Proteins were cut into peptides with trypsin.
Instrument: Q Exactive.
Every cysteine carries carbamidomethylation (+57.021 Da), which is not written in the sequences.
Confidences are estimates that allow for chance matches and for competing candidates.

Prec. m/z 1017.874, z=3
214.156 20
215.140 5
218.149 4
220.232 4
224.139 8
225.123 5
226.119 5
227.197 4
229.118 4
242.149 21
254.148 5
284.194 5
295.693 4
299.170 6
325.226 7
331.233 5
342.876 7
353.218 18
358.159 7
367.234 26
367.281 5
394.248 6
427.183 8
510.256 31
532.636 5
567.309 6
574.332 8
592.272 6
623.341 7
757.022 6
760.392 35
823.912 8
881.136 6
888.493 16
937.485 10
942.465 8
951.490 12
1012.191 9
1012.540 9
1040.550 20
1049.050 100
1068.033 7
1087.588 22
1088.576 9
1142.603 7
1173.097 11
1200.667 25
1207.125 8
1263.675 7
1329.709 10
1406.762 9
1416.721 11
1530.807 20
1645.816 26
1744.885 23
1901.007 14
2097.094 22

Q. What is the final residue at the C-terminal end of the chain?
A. Arginine, i.e. R.

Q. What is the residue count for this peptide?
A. 29 amino acid residues.

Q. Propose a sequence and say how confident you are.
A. QLGIDLESVPVGVVDNSELAQKGEQIASR - 0.99

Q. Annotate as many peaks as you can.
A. 1049.050 is y20 2+, 760.392 is y7, 510.256 is b5-NH3, 1645.816 is y15, 1200.667 is y11, 1744.885 is y16, 2097.094 is y20, 1087.588 is y10, 242.149 is b2, 1040.550 is y20-NH3 2+, 214.156 is a2, 1530.807 is y14, 353.218 is int. VPVG, 888.493 is y8, 1416.721 is y13, 1329.709 is y12, 937.485 is b9-H2O, 1012.191 is p-NH3 3+, 574.332 is y5, 942.465 is y18-NH3 2+, 224.139 is b2-H2O, 623.341 is b6-NH3, 358.159 is int. DLE, 567.309 is int. PVGVVD, 299.170 is b3, 394.248 is b4-H2O, 254.148 is int. PVG, 225.123 is b2-NH3, 284.194 is int. LGI, 229.118 is int. ID

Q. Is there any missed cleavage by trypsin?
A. Uncut after K22; total 1.

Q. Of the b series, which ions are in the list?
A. b2 and b3.

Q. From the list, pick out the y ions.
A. y5, y7, y8, y10, y11, y12, y13, y14, y15, y16 and y20.